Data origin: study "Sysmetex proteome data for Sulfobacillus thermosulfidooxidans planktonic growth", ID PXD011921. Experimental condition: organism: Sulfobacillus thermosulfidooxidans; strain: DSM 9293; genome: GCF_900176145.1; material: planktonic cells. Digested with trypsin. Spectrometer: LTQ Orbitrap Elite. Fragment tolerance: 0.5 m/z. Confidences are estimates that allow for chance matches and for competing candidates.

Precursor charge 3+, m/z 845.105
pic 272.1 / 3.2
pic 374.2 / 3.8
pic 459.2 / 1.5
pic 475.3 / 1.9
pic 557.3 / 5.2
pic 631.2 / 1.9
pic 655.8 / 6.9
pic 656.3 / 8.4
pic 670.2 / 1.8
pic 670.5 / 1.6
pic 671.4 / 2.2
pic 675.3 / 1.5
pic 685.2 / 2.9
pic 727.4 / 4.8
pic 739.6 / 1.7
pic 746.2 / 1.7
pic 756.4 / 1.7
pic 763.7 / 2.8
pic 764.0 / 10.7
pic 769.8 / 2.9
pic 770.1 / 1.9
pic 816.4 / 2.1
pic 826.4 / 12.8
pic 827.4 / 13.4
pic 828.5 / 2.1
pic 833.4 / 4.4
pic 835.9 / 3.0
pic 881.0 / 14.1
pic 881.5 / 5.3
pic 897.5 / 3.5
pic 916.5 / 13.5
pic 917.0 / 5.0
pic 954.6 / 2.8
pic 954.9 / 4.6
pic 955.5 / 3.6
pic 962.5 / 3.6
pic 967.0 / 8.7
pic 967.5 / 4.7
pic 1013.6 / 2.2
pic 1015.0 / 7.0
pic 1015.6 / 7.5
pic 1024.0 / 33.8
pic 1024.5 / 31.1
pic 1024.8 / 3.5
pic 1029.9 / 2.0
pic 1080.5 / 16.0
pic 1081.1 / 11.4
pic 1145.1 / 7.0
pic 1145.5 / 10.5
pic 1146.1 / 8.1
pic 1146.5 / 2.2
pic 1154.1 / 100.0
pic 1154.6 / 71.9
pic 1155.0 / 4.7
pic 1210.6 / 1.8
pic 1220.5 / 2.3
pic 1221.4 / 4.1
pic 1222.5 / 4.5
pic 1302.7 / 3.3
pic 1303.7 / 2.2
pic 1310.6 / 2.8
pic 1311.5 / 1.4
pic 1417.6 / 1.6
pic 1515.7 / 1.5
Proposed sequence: IIFLNTAAMALLDGSEAEEFLHK (prob. 90%)
Formula: C115H181N27O35S | Monoisotopic mass: 2532.2934 Da | Bond coverage: 6 of 22 | Residues the ladder does not order: A8-K23
Assigned peaks:
mz,ion
374.2,b3
656.3,y5-NH3
764.0,y21-H2O³⁺ or y21-NH3³⁺
826.4,b8-H2O
827.4,b8-NH3
828.5,b8-NH3 13C
881.0,y16²⁺
916.5,y17²⁺
967.0,y18²⁺
1015.0,y19-H2O²⁺
1024.0,y19²⁺
1080.5,y20²⁺
1145.1,y21-H2O²⁺
1154.1,y21²⁺